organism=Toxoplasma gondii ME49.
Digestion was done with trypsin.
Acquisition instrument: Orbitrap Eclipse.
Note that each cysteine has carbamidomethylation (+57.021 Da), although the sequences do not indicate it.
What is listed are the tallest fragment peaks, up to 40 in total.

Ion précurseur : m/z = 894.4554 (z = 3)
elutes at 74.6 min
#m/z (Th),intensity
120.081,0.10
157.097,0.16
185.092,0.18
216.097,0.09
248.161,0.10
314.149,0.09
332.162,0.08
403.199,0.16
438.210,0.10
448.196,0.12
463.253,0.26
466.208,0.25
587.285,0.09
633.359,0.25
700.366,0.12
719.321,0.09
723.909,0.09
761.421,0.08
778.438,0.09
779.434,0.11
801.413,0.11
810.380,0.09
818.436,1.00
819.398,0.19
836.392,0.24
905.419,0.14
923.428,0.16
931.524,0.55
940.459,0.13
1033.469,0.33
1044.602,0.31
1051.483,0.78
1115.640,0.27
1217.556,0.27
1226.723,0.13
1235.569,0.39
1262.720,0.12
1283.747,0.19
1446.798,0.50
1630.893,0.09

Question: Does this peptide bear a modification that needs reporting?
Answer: No, none.

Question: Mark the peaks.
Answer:
y8 818.436
b11 1051.483
y9 931.524
y14 1446.798
b13 1235.569
b11-H2O 1033.469
y10 1044.602
b13-H2O 1217.556
y11 1115.640
y4 463.253
y6 633.359
b5 466.208
b9 836.392
b17++ 819.398
int. PS 185.092
b10 923.428
int. PSFA 403.199
int. PS-CO 157.097
b10-H2O 905.419
y12 1262.720
b5-H2O 448.196
y8-NH3 801.413
a5 438.210
imm(F) 120.081
y2 248.161
y14++ 723.909
y16 1630.893
b17-H2O++ 810.380
int. SQ 216.097
b8-H2O 719.321
int. PSF-H2O 314.149
int. PSPSFA 587.285
int. PSF 332.162
y7 761.421

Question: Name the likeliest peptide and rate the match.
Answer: SGPSHPSSVSQPSPSFALLGQGLSQTK
Estimated confidence: very high
Other possibilities: nothing close